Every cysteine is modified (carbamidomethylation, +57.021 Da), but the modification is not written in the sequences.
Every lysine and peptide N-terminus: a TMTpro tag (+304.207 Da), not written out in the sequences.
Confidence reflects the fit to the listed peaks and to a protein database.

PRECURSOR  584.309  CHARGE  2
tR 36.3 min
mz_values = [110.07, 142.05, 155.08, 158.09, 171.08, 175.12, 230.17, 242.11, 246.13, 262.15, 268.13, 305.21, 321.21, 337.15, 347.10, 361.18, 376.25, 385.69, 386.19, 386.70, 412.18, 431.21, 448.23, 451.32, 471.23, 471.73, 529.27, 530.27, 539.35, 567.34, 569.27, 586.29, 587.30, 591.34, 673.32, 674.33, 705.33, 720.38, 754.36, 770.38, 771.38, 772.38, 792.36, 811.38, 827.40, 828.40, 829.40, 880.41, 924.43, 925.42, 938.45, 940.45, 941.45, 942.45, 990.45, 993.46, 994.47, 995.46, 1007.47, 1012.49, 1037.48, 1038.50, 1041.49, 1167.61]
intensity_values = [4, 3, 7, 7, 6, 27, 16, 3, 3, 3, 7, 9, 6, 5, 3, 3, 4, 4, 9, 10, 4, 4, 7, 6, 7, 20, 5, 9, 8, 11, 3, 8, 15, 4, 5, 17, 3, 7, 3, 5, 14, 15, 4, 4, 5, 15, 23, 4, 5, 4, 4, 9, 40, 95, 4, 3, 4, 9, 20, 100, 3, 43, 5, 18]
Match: ASAGECLR
How sure: 90%
Next best: nothing close
Modified residues: only the fixed ones
Formula: C41[13C]7H83N13[15N]2O16S
Monoisotopic mass: 1166.6038 Da
Protein: SRSF protein kinase 2 (Srpk2, O54781)
Taxon: Mus musculus
Annotation: 175.12 (y1) | 448.23 (y3) | 705.33 (y6) | 792.36 (y7) | 376.25 (b1) | 591.34 (b4) | 720.38 (b5) | 880.41 (b6) | 158.09 (y1-NH3) | 431.21 (y3-NH3) | 1167.61 (p) | 305.21 (cleaved tag)

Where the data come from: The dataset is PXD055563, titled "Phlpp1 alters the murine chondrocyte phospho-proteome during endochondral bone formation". Sample: Mus musculus. Recorded for this sample: material: chondrocytes; extract: total protein (unenriched); fraction: 05. Digestion: trypsin. Instrument used: Orbitrap Fusion Lumos.